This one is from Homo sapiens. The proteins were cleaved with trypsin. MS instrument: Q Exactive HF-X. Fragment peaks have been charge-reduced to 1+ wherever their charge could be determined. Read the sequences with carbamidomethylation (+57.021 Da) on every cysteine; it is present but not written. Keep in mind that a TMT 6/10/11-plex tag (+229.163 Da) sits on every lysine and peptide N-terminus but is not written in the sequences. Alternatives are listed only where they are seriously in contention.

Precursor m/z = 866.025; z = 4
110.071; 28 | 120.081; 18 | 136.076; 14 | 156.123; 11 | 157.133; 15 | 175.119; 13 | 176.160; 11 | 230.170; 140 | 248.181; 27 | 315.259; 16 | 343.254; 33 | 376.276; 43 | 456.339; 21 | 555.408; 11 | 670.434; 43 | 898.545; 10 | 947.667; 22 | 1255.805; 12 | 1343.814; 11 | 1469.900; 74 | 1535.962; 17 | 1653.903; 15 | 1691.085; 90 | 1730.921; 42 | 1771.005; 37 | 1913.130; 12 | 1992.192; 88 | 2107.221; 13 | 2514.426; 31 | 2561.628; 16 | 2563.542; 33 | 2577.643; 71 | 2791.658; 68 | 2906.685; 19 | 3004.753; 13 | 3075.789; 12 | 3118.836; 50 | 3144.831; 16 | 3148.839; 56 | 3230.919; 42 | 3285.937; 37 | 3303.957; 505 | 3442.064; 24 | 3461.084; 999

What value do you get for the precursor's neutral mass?
The neutral mass is 3460.071 Da, from (m/z − 1.00728) × 4.

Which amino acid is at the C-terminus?
Lysine, written K.

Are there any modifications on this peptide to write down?
None.

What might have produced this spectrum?
ILVDVEKVDWDKAWEITKK, 99%

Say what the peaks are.
mz,ion
230.170,whole tag
315.259,a1+
343.254,b1+
376.276,y1+
456.339,b2+
555.408,b3+
670.434,b4+
898.545,b6+
947.667,y4+
1255.805,b7+
1469.900,b9+
1691.085,y8+
1771.005,b11+
1992.192,y10+
2107.221,y11+
2514.426,b15+
2563.542,y13+
2791.658,y15+
2906.685,y16+
3118.836,y18+
3461.084,p+

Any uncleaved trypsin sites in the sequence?
No cut occurred after K7, K12 and K18, so the count is 3.

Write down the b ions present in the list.
b1, b2, b3, b4, b6, b7, b9, b11 and b15.

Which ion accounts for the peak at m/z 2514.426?
Identity of m/z 2514.426: b15+ - the first 15 residues (ILVDVEKVDWDKAWE), charge 1+.

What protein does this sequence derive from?
Glycogen phosphorylase, brain form (PYGB, P11216), residues 353 to 371.